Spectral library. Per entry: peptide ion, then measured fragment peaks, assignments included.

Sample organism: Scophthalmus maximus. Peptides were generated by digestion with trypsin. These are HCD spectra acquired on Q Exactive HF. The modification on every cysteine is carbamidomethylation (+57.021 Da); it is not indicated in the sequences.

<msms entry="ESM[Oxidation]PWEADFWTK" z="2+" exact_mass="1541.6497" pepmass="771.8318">
<mzs>110.071 120.081 129.102 136.076 147.113 159.092 175.086 175.119 186.123 248.160 256.145 264.097 282.108 284.141 328.096 334.154 346.106 364.116 413.182 434.242 581.310 590.275 599.244 631.794 663.795 696.337 730.825 739.835 740.346 746.321 767.372 830.880 878.403 896.412 932.404 1018.481 1033.475 1082.501 1179.547 1181.538</mzs>
<intensities>0.118 0.146 0.106 0.127 0.128 0.125 0.064 0.088 0.112 0.130 0.139 0.062 0.050 0.120 0.279 0.050 0.215 0.138 0.097 0.092 0.146 0.345 0.090 0.071 0.072 0.112 0.084 0.068 0.135 0.082 0.255 0.068 0.058 0.302 0.061 0.069 0.053 0.143 1.000 0.069</intensities>
<assignment>"" "imm F" "y(1)-H2O" "" "y(1)" "imm W" "" "" "" "y(2)" "PW-CO internal" "" "" "PW internal" "" "FW internal" "b(3)-H2O" "b(3)" "PWE internal" "y(3)" "y(4)" "y(9)(2+)" "PWEAD internal" "y(10)-CH4SO(2+)" "y(10)(2+)" "y(5)" "" "precursor-CH4SO(2+)" "" "" "y(6)" "" "y(7)-H2O" "y(7)" "" "" "" "y(8)" "y(9)" ""</assignment>
</msms>
How sure: almost certain, 99%

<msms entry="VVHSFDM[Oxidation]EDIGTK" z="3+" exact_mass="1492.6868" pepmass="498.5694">
<mzs>110.071 120.081 129.102 130.086 136.076 147.113 171.149 199.144 225.098 237.135 248.161 305.182 322.140 336.202 343.169 350.136 373.190 384.688 405.185 411.191 418.267 460.249 471.235 477.236 487.196 533.293 547.283 548.278 586.264 607.275 607.785 616.283 644.328 646.351 662.337 685.331 797.394 809.393 832.372 1076.446</mzs>
<intensities>0.795 0.190 0.500 0.352 0.440 0.657 0.836 0.191 0.351 0.186 0.189 1.000 0.271 0.373 0.294 0.174 0.194 0.430 0.393 0.687 0.858 0.194 0.440 0.497 0.327 0.889 0.712 0.179 0.167 0.358 0.211 0.500 0.270 0.593 0.874 0.882 0.223 0.182 0.178 0.233</intensities>
<assignment>"imm H" "imm F" "y(1)-H2O" "y(1)-NH3" "" "y(1)" "a(2)" "b(2)" "HS internal" "VH internal" "y(2)" "y(3)" "" "b(3)" "b(6)(2+)" "SFD internal" "y(7)-CH4SO(2+)" "" "y(7)(2+)" "" "y(4)" "" "VHSF internal" "precursor-CH4SO(3+)" "HSFD internal" "y(5)" "" "" "b(10)-H2O(2+)" "" "" "" "y(6)-H2O" "" "y(6)" "b(6)" "" "" "b(7)" "b(9)"</assignment>
</msms>
How sure: almost certain, 99%

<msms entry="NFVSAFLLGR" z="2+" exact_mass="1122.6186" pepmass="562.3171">
<mzs>110.072 120.081 129.102 130.065 133.062 136.076 173.128 175.087 175.118 183.150 187.108 199.181 201.124 211.144 217.097 219.150 223.156 232.141 234.124 244.094 251.150 262.119 298.177 302.152 344.162 345.225 361.188 379.233 380.208 398.221 458.309 605.376 676.413 708.393 743.910 763.268 763.447 766.419 862.514 1019.560</mzs>
<intensities>0.077 0.369 0.041 0.060 0.041 0.059 0.036 0.047 0.089 0.047 0.051 0.042 0.043 0.070 0.099 0.049 0.102 0.067 0.703 0.040 0.115 0.393 0.078 0.038 0.048 0.049 0.185 0.043 0.059 0.041 0.056 0.149 0.175 0.060 0.055 0.036 1.000 0.043 0.769 0.097</intensities>
<assignment>"" "imm F" "" "" "" "" "" "" "y(1)" "" "VS internal" "" "" "" "" "" "" "y(2)" "a(2)" "" "" "b(2)" "" "" "b(3)-NH3" "y(3)" "b(3)" "" "" "" "y(4)" "y(5)" "y(6)" "" "" "" "y(7)" "" "y(8)" ""</assignment>
</msms>
How sure: almost certain, 99%

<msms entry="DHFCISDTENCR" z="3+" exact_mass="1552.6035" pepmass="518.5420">
<mzs>110.072 120.081 129.102 136.076 147.113 175.119 204.135 217.137 223.156 245.131 251.150 253.094 275.172 288.203 323.146 400.170 412.189 432.169 449.192 486.724 501.244 502.262 532.203 560.192 566.263 573.313 578.236 582.271 637.314 673.279 676.351 679.278 732.380 776.308 787.435 794.308 822.395 863.340 881.334 900.520</mzs>
<intensities>0.512 0.381 1.000 0.446 0.437 0.576 0.371 0.159 0.145 0.131 0.186 0.439 0.768 0.928 0.181 0.287 0.133 0.149 0.533 0.208 0.240 0.145 0.138 0.747 0.197 0.127 0.456 0.152 0.153 0.249 0.142 0.490 0.292 0.175 0.435 0.439 0.140 0.211 0.268 0.183</intensities>
<assignment>"imm H" "imm F" "" "" "" "y(1)" "" "" "" "" "" "b(2)" "" "" "" "" "" "y(3)-NH3" "y(3)" "" "" "" "" "b(4)" "" "" "y(4)" "" "" "b(5)" "" "y(5)" "" "y(6)-H2O" "" "y(6)" "" "y(7)-H2O" "y(7)" ""</assignment>
</msms>
How sure: almost certain, 99%